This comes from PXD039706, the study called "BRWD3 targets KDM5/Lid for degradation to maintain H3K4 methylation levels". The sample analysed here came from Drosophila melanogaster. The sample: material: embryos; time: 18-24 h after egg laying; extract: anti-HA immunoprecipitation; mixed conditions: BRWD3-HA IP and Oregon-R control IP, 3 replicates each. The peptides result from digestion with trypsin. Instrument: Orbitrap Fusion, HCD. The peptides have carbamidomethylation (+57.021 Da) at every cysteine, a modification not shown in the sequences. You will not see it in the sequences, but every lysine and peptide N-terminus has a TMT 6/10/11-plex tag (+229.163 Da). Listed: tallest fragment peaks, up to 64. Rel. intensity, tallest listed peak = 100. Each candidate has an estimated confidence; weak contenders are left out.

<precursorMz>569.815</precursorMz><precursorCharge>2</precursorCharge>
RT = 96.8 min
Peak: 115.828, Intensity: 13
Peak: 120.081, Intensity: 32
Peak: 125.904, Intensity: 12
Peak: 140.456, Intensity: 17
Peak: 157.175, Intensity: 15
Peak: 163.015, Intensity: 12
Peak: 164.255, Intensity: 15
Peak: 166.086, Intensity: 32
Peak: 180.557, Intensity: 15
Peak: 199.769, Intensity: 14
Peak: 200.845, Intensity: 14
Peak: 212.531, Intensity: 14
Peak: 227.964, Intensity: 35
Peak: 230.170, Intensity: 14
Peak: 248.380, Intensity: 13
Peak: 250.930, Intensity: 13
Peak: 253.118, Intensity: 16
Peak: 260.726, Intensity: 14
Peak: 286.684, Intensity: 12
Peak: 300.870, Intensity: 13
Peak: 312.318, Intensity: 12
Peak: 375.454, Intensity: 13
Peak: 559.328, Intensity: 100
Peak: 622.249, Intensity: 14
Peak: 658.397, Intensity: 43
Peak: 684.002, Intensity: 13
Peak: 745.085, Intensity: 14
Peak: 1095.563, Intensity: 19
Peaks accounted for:
- 559.33: b(3)
- 658.40: b(4)
- 120.08: immonium F
- 166.09: y(1)
- 253.12: y(2)
- 230.17: cleaved tag
Call: ITDVLDSF (prob. 95%)
Intensity explained: 42%
Cleavages seen: 4 of 7
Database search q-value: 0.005
From protein: Guanine nucleotide-binding protein-like 3 homolog (Ns1, Q8MT06)
Neutral mass: 1137.615 Da